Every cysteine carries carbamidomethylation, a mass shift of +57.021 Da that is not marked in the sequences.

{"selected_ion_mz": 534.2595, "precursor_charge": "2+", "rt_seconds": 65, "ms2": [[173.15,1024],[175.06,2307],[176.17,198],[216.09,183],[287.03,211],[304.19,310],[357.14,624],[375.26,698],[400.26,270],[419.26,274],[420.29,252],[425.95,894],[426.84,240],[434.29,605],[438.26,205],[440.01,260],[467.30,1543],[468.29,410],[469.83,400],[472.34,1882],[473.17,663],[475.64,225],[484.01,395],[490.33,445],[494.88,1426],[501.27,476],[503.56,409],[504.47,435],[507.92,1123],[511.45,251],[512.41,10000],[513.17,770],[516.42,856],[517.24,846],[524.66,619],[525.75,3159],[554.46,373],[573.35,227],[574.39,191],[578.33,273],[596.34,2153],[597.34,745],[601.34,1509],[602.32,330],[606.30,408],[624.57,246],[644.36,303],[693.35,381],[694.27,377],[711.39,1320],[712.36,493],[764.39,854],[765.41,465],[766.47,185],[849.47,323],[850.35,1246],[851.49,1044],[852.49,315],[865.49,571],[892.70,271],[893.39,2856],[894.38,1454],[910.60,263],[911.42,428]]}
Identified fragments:
y1+ +R 175.06
y2+ +E 304.19
y3+ +Y 467.30
y4+ +E 596.34
y5+ +D 711.39
y6++ +R 434.29
b4+ 472.34
b5+ +E 601.34
b6+ +Y 764.39
b7+ +E 893.39
y4-H2O+ 578.33
y5-H2O+ 693.35
y6-H2O+ 849.47
y6-NH3+ 850.35
a2+ 173.15
a5+ 573.35
a7+ 865.49
parent-H2O++ 525.75
y3+ 13C 468.29
b4+ 13C 473.17
y4+ 13C 597.34
b5+ 13C 602.32
y5+ 13C 712.36
b6+ 13C 765.41
b7+ 13C 894.38
Possible peptides:
1) TVRDEYER (high)
PTMs: none
Theoretical neutral mass: 1066.5043 Da
Mass error: +0.1 ppm
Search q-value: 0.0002
Protein match: Kinteoplast poly(A) polymerase complex 1 subunit (Tb11.01.7510, Q381K1)
Location: 143-150
Protein's organism: Trypanosoma brucei
Order not fixed by the main ion series: T1-V2

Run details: Taxon: Trypanosoma brucei brucei TREU927. Conditions of this sample: strain: TREU927; material: affinity-purified mitoribosomal small subunit assembly intermediate. Digestion: trypsin. Mass spectrometer used: LTQ Orbitrap Elite. MS2 resolution: low (0.5 m/z tolerance).